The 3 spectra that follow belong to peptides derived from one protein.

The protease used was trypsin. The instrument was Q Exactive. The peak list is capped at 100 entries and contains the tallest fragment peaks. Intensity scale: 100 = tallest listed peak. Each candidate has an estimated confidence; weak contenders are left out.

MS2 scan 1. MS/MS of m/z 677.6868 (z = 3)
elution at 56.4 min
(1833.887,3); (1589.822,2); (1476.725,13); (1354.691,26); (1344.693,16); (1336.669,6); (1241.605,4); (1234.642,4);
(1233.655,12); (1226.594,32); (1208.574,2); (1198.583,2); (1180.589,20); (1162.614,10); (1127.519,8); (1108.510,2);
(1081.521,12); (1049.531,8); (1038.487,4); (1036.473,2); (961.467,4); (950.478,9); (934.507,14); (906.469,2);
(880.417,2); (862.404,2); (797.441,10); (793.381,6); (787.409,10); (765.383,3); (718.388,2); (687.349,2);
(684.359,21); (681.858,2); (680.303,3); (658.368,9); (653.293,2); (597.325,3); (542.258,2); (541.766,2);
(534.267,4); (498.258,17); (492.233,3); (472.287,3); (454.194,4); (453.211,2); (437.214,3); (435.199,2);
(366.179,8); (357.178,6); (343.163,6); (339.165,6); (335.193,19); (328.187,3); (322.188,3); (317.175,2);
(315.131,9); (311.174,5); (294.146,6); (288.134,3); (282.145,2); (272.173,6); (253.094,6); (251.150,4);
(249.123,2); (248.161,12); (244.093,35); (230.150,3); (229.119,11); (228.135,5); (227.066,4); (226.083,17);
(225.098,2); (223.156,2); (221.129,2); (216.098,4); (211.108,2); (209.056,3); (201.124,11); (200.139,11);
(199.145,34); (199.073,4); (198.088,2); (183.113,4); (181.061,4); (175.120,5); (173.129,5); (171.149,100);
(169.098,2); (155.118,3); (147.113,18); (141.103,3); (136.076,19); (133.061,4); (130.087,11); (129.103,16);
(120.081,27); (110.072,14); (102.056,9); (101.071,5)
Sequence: VVENIDQALDHISVYSTK
Probability: 99%
Labelled peaks: {"171.149": "a2", "244.093": "EN internal", "199.145": "b2", "684.359": "y6", "335.193": "y3", "136.076": "immonium Y", "147.113": "y1", "498.258": "y4", "226.083": "EN-H2O internal", "1344.693": "y12-NH3", "129.103": "y1-H2O", "934.507": "y8", "110.072": "immonium H", "1476.725": "y13", "1233.655": "y11", "248.161": "y2", "130.087": "y1-NH3", "201.124": "IS internal", "229.119": "VE internal", "200.139": "NI-CO internal", "797.441": "y7", "1162.614": "y10", "315.131": "DQA internal", "102.056": "immonium E", "1049.531": "y9", "366.179": "LDH internal", "343.163": "VEN internal", "253.094": "DH internal", "339.165": "ENI-H2O internal", "357.178": "ENI internal", "173.129": "IS-CO internal", "228.135": "NI internal", "101.071": "immonium Q", "251.150": "HI internal", "183.113": "IS-H2O internal", "216.098": "EN-CO internal", "437.214": "ALDH internal", "597.325": "y5", "230.150": "y2-H2O", "328.187": "b3", "1589.822": "y14", "225.098": "DH-CO internal", "223.156": "HI-CO internal", "211.108": "VE-H2O internal", "453.211": "DHIS internal"}

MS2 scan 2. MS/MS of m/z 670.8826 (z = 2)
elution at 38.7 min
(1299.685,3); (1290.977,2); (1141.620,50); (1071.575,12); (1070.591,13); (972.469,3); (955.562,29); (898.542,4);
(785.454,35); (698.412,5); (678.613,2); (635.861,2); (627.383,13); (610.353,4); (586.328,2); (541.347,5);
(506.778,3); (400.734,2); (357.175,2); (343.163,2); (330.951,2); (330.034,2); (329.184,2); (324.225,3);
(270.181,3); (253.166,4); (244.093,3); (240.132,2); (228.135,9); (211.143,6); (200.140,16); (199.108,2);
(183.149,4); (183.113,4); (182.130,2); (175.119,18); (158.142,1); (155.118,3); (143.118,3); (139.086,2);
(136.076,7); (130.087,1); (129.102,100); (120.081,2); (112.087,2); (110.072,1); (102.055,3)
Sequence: AKADGLSAPLIER
Probability: 99%
Labelled peaks: {"1141.620": "y11", "785.454": "y7", "955.562": "y9", "175.119": "y1", "200.140": "b2", "627.383": "y5", "1070.591": "y10", "211.143": "PL internal", "698.412": "y6", "610.353": "y5-NH3", "183.149": "PL-CO internal", "253.166": "b3-H2O", "898.542": "y8", "183.113": "b2-NH3", "244.093": "ADG internal", "102.055": "immonium E", "112.087": "immonium R-NH3", "182.130": "b2-H2O", "357.175": "ADGL internal", "329.184": "GLSA internal"}

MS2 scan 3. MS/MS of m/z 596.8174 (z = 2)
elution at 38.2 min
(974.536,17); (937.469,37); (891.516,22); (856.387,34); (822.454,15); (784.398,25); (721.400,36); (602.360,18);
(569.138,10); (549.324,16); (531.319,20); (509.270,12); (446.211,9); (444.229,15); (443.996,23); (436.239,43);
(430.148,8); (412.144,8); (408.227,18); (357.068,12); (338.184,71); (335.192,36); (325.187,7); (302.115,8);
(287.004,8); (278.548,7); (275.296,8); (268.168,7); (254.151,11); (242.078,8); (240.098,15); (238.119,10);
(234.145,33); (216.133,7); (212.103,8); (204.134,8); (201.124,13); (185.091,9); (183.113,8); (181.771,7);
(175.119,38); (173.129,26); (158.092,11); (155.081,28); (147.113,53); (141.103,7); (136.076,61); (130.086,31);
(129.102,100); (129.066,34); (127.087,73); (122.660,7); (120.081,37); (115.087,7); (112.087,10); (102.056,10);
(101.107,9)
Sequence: GPM[+15.9949]GLTALTTSK
Probability: 99%
Labelled peaks: {"129.102": "y1-H2O", "127.087": "a2", "147.113": "y1", "436.239": "y4", "335.192": "y3", "234.145": "y2", "130.086": "y1-NH3", "155.081": "b2", "891.516": "y9", "408.227": "b5-CH4SO", "549.324": "y5", "509.270": "b6-CH4SO", "238.119": "b3-CH4SO", "101.107": "immonium K", "302.115": "b3", "216.133": "y2-H2O"}

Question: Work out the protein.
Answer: Gamma-glutamyl phosphate reductase (proA, A0A0B7GY54, Treponema phagedenis).

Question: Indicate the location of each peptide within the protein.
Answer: AKADGLSAPLIER (52-64), VVENIDQALDHISVYSTK (333-350), GPMGLTALTTSK (406-417).

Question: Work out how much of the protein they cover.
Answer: Out of 428 residues, 43; that is 10%.